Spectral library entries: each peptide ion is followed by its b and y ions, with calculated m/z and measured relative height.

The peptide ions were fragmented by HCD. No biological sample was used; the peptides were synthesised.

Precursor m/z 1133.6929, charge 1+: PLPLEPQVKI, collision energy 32
211.144	17	b_2
260.197	6	y_2
308.197	6	b_3
359.265	9	y_3
421.281	6	b_4
550.324	22	b_5
584.377	100	y_5
647.376	3	b_6
713.419	6	y_6
775.435	7	b_7
874.503	12	b_8
923.556	56	y_8
1002.598	6	b_9
1036.640	4	y_9

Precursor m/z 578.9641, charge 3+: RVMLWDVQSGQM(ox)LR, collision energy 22
175.119	5	y_1
250.654	1	b_4^2
256.177	1	b_2
282.152	1	y_4^2
288.203	4	y_2
310.663	3	y_5^2
343.694	7	b_5^2
354.179	13	y_6^2
387.217	7	b_3
401.207	15	b_6^2
418.208	21	y_7^2
435.238	6	y_3
450.742	26	b_7^2
467.742	9	y_8^2
500.301	21	b_4
514.771	7	b_8^2
525.256	1	y_9^2
558.287	18	b_9^2
563.297	11	y_4
618.296	2	y_10^2
620.318	34	y_5
686.381	15	b_5
707.350	85	y_6
724.345	4	b_12^2
780.887	2	b_13^2
801.408	100	b_6
835.409	45	y_7
900.476	36	b_7
934.477	2	y_8
1028.535	9	b_8
1049.504	3	y_9
1115.567	1	b_9

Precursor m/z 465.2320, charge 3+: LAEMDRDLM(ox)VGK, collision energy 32
147.113	42	y_1
185.128	47	b_2
204.134	76	y_2
303.203	28	y_3
417.729	8	y_7^2
450.238	3	y_4
540.762	19	y_9^2
563.322	8	y_5
605.284	67	y_10^2
640.802	100	y_11^2
831.367	12	b_7
834.450	3	y_7
1080.518	4	y_9

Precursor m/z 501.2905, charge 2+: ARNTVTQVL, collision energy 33
132.102	21	y_1
228.146	1	b_2
231.170	17	y_2
322.180	7	b_6^2
342.188	1	b_3
386.209	11	b_7^2
435.743	5	b_8^2
443.236	7	b_4
542.305	29	b_5
643.352	19	b_6
660.393	5	y_6
771.411	100	b_7
870.479	17	b_8

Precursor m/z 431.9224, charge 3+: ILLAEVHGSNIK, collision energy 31
147.113	30	y_1
227.175	41	b_2
260.197	7	y_2
328.180	22	y_6^2
374.240	4	y_3
377.714	21	y_7^2
442.235	18	y_8^2
461.272	6	y_4
477.754	57	y_9^2
518.293	33	y_5
534.296	100	y_10^2
590.838	26	y_11^2
655.352	53	y_6
754.421	19	y_7
883.463	16	y_8
954.500	29	y_9